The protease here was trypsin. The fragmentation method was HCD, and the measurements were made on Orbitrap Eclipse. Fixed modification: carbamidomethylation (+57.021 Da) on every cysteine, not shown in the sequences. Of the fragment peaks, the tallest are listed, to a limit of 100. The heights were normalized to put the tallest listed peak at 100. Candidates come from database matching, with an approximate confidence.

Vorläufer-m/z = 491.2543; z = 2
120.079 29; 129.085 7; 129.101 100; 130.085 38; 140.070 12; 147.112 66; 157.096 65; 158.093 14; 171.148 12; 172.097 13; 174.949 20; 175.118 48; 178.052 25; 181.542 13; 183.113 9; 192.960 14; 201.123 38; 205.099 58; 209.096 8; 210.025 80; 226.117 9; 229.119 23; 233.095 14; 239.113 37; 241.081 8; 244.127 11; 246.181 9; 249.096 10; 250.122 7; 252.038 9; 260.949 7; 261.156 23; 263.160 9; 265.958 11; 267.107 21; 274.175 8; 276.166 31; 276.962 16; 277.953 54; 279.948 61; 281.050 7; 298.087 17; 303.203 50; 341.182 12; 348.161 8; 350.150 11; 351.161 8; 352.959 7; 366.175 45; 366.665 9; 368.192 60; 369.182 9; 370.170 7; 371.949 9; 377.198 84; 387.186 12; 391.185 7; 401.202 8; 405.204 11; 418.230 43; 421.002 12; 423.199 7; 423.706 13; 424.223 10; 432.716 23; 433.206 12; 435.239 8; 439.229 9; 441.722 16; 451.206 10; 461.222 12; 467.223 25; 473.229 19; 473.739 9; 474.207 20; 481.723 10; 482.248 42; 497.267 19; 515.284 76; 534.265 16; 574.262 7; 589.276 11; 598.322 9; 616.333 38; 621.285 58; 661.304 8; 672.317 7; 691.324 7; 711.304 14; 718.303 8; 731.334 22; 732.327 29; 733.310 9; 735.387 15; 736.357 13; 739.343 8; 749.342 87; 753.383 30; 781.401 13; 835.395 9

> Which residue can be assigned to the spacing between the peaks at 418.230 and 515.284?
A difference of 97.054 is observed; it matches proline (P), residue mass 97.053.

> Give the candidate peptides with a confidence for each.
VEHTPDGVK (almost certain, 99%)

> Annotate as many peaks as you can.
y1-18 129.101, y1-17 130.085, y1 147.112, a2 201.123, b2 229.119, y2 246.181, y3 303.203, b3-18 348.161, b3 366.175, y7-18^2 368.192, y7^2 377.198, y4-17 401.202, y4 418.230, y8-18^2 432.716, y8-17^2 433.206, a4 439.229, y8^2 441.722, b4 467.223, precursor-18^2 482.248, y5-18 497.267, y5 515.284, y6-18 598.322, y6 616.333, b6-18 661.304, b7-18 718.303, y7-18 735.387, y7-17 736.357, y7 753.383, b8 835.395

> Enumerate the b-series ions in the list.
b2, b3, b4 and b8.

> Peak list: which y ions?
y1, y2, y3, y4, y5, y6, y7 and y8.

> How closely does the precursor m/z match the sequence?
The calculated m/z is 491.2536, so the error is +1.4 ppm.